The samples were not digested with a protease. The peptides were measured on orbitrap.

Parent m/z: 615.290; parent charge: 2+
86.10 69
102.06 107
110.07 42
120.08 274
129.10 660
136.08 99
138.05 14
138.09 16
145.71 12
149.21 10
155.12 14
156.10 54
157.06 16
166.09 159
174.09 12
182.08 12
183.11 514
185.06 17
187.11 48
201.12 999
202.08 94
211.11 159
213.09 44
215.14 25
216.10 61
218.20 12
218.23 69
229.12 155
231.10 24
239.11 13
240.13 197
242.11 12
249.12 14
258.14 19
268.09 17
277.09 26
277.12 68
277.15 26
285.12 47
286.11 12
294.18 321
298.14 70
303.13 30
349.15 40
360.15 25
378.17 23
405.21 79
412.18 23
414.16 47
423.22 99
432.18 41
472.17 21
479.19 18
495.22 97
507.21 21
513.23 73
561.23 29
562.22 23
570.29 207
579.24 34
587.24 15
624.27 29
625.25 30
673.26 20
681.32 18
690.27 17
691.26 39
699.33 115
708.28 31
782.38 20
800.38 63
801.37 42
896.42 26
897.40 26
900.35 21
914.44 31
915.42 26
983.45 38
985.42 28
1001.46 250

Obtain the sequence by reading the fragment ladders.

From precursor m/z 615.290 and charge 2+, the neutral mass comes to 1228.565 Da.

y ions: C-terminus first, starting mass water plus a proton (19.018):
y1 166.09: +147.07 = F
y2 294.18: +128.09 = K
y3 423.22: +129.04 = E
y4 570.29: +147.07 = F
y5 699.33: +129.04 = E
y6 800.38: +101.05 = T
y7 914.44: +114.06 = N
y8 1001.46: +87.02 = S
Delta mass, final y ion to intact peptide (MH+): 228.11 = a gap consistent with D + L/I, or E + V, or M + P

Sequence with mass gaps: <228.11>SNTEFEKF.

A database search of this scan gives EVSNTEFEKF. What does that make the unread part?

- EV: calculated 228.111, observed 228.11
The whole peptide comes to 1228.561 Da, against 1228.565 measured.

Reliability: 0.99
Matched peaks:
* 102.06 = a1
* 120.08 = imm. F
* 166.09 = y1
* 174.09 = int. SN-28
* 187.11 = int. VS
* 201.12 = a2
* 202.08 = int. SN
* 211.11 = b2-18
* 213.09 = int. TE-18
* 216.10 = int. NT
* 229.12 = b2
* 231.10 = int. TE
* 240.13 = int. EK-18
* 249.12 = int. EF-28
* 258.14 = int. EK
* 277.12 = int. EF
* 277.15 = y2-17
* 285.12 = int. SNT-18
* 294.18 = y2
* 298.14 = b3-18
* 303.13 = int. SNT
* 378.17 = int. TEF
* 405.21 = y3-18
* 412.18 = b4-18
* 423.22 = y3
* 432.18 = int. SNTE
* 507.21 = int. TEFE
* 513.23 = b5-18
* 570.29 = y4
* 681.32 = y5-18
* 699.33 = y5
* 782.38 = y6-18
* 800.38 = y6
* 896.42 = y7-18
* 897.40 = y7-17
* 914.44 = y7
* 983.45 = y8-18
* 1001.46 = y8